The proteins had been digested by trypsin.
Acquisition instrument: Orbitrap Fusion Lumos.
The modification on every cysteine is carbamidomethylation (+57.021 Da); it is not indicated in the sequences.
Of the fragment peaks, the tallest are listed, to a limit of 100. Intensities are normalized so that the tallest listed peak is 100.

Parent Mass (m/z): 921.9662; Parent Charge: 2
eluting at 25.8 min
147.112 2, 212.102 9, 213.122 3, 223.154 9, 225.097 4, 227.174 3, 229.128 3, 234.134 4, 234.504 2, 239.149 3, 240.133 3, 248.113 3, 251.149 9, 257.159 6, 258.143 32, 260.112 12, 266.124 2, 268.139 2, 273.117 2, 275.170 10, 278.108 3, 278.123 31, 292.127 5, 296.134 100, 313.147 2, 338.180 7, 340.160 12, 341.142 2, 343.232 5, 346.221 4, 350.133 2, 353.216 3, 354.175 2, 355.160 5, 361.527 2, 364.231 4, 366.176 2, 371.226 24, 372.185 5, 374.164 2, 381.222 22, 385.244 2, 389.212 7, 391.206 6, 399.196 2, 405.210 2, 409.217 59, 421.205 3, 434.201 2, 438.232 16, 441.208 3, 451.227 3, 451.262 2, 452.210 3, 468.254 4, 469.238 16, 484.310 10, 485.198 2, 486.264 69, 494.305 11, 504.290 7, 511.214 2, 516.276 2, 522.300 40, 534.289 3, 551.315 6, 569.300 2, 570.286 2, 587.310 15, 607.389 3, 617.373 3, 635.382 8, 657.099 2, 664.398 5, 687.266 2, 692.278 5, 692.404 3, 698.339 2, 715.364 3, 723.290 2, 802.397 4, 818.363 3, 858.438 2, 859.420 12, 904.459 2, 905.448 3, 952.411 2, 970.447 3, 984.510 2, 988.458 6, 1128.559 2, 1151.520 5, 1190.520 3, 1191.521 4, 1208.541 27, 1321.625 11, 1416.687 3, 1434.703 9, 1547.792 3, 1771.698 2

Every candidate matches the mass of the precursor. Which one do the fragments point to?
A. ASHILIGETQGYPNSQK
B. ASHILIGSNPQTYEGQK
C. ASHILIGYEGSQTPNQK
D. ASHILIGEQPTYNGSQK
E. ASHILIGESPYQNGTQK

It is C, ASHILIGYEGSQTPNQK. Count of matched b and y ions: 12 for A, 12 for B, 21 for C, 12 for D and 12 for E.

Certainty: 99%
Fragment ions: y1+ 147.11; y2+ 275.17; y3+ 389.21; y4+ 486.26; y5+ 587.31; y6+ 715.36; y7+ 802.40; y8+ 859.42; y9+ 988.46; y10+ 1151.52; y11+ 1208.54; y12+ 1321.63; y13+ 1434.70; y14+ 1547.79; b3+ 296.13; b4+ 409.22; b5+ 522.30; b6+ 635.38; b7+ 692.40; b9+ 984.51; b11+ 1128.56; y2-H2O+ 257.16; y2-NH3+ 258.14; y3-NH3+ 372.19; y4-H2O+ 468.25; y4-NH3+ 469.24; y5-H2O+ 569.30; y5-NH3+ 570.29; y6-NH3+ 698.34; y8-H2O++ 421.21; y9-H2O+ 970.45; y11-H2O+ 1190.52; y11-NH3+ 1191.52; y13-H2O+ 1416.69; b3-H2O+ 278.12; b4-H2O+ 391.21; b5-H2O+ 504.29; b6-H2O+ 617.37; a3+ 268.14; a4+ 381.22; a5+ 494.31; a6+ 607.39; int PN 212.10; int HI-CO 223.15; int SH 225.10; int IL 227.17; int HI 251.15; int GSQ 273.12; int TPN 313.15; int SHI 338.18; int PNQ 340.16; int GYE 350.13; int HIL 364.23; int GSQT 374.16; int QTPN 441.21; int SHIL 451.26